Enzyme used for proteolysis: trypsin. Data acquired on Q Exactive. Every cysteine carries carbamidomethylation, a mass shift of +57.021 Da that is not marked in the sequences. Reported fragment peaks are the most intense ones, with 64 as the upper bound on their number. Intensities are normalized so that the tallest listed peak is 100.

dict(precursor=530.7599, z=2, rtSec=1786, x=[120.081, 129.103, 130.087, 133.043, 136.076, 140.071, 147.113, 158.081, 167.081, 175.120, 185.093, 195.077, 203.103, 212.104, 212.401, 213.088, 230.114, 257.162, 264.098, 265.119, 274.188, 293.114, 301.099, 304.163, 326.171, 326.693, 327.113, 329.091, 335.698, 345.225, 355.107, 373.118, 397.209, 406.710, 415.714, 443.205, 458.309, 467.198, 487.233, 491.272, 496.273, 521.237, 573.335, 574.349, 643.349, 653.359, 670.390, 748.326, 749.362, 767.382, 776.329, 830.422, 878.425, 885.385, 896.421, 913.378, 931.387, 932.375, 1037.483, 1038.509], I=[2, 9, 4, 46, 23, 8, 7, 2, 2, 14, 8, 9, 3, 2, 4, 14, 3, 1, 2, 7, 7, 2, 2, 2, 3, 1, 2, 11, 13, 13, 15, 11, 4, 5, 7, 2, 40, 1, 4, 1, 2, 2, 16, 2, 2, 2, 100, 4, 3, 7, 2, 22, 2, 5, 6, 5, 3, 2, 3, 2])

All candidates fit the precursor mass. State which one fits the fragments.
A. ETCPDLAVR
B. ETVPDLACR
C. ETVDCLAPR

Answer: A (ETCPDLAVR). The b and y ion matches total 9 for A, 3 for B and 3 for C.

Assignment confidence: 99%
Fragment assignments:
* 175.120 = y1
* 274.188 = y2
* 345.225 = y3
* 458.309 = y4
* 573.335 = y5
* 670.390 = y6
* 335.698 = y6^2
* 830.422 = y7
* 415.714 = y7^2
* 257.162 = y2-17
* 653.359 = y6-17
* 326.693 = y6-18^2
* 406.710 = y7-18^2
* 213.088 = b2-18
* 373.118 = b3-18
* 203.103 = a2
* 326.171 = internal PDL
* 397.209 = internal PDLA
* 133.043 = Imm-C(cam)